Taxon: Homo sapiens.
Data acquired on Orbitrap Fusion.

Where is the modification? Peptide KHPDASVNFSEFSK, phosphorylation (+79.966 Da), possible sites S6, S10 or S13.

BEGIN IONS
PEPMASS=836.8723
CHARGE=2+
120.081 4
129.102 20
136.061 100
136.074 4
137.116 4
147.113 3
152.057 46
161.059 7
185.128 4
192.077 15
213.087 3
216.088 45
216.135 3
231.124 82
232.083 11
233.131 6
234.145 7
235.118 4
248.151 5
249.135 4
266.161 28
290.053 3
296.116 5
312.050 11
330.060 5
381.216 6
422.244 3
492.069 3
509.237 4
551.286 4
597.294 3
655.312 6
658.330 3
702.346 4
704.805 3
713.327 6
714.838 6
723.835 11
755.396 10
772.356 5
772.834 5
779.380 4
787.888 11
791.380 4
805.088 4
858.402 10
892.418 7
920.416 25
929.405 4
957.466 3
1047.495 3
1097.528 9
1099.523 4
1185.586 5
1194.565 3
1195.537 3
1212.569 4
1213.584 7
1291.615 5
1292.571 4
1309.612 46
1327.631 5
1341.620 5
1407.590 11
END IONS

Looking at y(7) at 858.402, b(8) at 929.405 and y(8) at 957.466, the match is with S6, not with S10. The assignment to S6 agrees with y(2) at 234.145, y(3) at 381.216 and y(7) at 858.402, while the assignment to S13 does not. The modified site is S6, giving KHPDAS[Phospho]VNFSEFSK.

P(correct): 0.99
Fragment annotation: 120.08 immonium F, 129.10 y(1)-18, 147.11 y(1), 216.14 y(2)-18, 234.15 y(2), 248.15 b(2)-18, 249.14 b(2)-17, 266.16 b(2), 381.22 y(3), 597.29 y(5), 655.31 y(12)-98(2+), 714.84 b(13)-98(2+), 723.84 y(13)-98(2+), 772.83 y(13)(2+), 787.89 precursor-98(2+), 858.40 y(7), 929.41 b(8), 957.47 y(8), 1097.53 y(10)-98, 1194.57 b(11)-98, 1195.54 y(10), 1212.57 y(11)-98, 1292.57 b(11), 1309.61 y(12)-98, 1341.62 b(12)-98, 1407.59 y(12)